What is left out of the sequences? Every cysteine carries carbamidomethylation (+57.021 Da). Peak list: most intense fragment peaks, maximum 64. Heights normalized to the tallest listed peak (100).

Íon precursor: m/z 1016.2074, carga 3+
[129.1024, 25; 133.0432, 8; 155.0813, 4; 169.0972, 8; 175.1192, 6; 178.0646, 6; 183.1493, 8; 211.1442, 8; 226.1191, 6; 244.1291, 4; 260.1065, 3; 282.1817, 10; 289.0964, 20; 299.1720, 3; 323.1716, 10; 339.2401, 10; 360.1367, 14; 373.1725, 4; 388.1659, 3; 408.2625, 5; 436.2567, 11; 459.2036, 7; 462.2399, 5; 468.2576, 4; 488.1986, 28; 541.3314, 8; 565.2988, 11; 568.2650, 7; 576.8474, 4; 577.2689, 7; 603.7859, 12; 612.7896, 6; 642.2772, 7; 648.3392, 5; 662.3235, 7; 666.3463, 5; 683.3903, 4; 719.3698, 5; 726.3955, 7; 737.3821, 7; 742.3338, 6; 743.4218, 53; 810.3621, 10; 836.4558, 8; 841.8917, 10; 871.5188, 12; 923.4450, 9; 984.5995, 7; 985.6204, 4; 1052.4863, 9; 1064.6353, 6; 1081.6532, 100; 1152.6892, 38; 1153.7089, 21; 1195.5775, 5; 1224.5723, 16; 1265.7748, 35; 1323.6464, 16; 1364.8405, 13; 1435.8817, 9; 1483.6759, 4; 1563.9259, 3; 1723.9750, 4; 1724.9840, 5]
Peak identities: [(133.0432, "Imm-C(cam)"), (155.0813, "internal PG"), (169.0972, "internal PA"), (175.1192, "y1"), (183.1493, "internal PL-CO"), (211.1442, "internal PL"), (226.1191, "b2-H2O"), (244.1291, "b2"), (260.1065, "internal VC"), (282.1817, "internal PAL"), (289.0964, "internal CQ"), (299.1720, "internal QAV"), (323.1716, "internal PGPA"), (339.2401, "internal PLK"), (360.1367, "internal CQA"), (373.1725, "b3"), (388.1659, "internal VCQ"), (436.2567, "y7++"), (459.2036, "internal AVCQ"), (462.2399, "y3"), (468.2576, "internal PALW"), (488.1986, "b4"), (541.3314, "y9++"), (565.2988, "internal PGPALE"), (568.2650, "b11-H2O++"), (576.8474, "y10++"), (577.2689, "b11++"), (603.7859, "b12-H2O++"), (612.7896, "b12++"), (642.2772, "b6"), (662.3235, "b13++"), (726.3955, "y6-NH3"), (742.3338, "b14++"), (743.4218, "y6"), (810.3621, "b8"), (841.8917, "b16++"), (871.5188, "y7"), (923.4450, "b9"), (984.5995, "y8"), (1052.4863, "b10"), (1064.6353, "y9-NH3"), (1081.6532, "y9"), (1152.6892, "y10"), (1224.5723, "b12"), (1265.7748, "y11"), (1323.6464, "b13"), (1364.8405, "y12"), (1435.8817, "y13"), (1483.6759, "b14"), (1563.9259, "y14"), (1723.9750, "y15"), (1724.9840, "y15 isotope")]
Peptide call: KDEDPGPALETAVCQAVLAPLKPALWTR 0.99
Molecular formula: C136H220N36O41S; Calculated monoisotopic mass: 3045.5957 Da; Precursor error: +1.5 ppm; Backbone bonds with an ion: 21 of 27; Neutral mass: 3045.600 Da; Residues whose order the peaks leave open: K1-D2, P5-G6, P7-A8, P23-L25, W26-T27

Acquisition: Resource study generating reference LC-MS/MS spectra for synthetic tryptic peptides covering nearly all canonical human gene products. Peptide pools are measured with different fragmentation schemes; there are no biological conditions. Conditions of this sample: run type: standard. Fragmentation by HCD. The peptides are synthetic standards.